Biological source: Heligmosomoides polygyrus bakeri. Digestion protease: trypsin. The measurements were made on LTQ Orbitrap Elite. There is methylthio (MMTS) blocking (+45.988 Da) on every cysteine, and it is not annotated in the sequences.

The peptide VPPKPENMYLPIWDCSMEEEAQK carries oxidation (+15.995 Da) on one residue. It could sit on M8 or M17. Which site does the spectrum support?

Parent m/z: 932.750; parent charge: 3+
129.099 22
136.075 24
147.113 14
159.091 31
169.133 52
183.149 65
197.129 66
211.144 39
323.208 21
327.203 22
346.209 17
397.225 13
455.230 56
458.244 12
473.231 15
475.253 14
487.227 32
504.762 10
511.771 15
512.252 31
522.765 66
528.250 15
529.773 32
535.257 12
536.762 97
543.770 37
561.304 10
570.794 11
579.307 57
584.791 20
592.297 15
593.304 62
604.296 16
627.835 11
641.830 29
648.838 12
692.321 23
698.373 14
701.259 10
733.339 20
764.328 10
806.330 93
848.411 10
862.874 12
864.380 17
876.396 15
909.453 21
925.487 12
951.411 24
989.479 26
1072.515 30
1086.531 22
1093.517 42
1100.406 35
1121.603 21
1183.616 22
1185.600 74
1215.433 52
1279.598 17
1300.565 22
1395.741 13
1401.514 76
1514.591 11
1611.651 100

Looking at b9(2+) at 536.762, y13(2+) at 806.330 and y13 at 1611.651, the match is with M8, not with M17. Site: M8. Peptide: VPPKPENM[Oxidation]YLPIWDCSMEEEAQK.

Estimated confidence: 0.99
Annotation:
immonium Y 136.075
y1 147.113
immonium W 159.091
a2 169.133
internal-LP-CO 183.149
b2 197.129
internal-LP 211.144
internal-PPK 323.208
y3 346.209
internal-PIW 397.225
b8(2+) 455.230
y4 475.253
internal-PIWD 512.252
b9-NH3(2+) 528.250
b9(2+) 536.762
b10-NH3(2+) 584.791
b10(2+) 593.304
y5 604.296
b11(2+) 641.830
b12(2+) 698.373
y11(2+) 701.259
y6 733.339
internal-PENM[Oxidation]YL 764.328
y13(2+) 806.330
y14(2+) 862.874
y7 864.380
b8 909.453
y8 951.411
b9 1072.515
y9 1100.406
b10-CH4SO 1121.603
b10 1185.600
y10 1215.433
y21(2+) 1300.565
b12 1395.741
y11 1401.514
y12 1514.591
y13 1611.651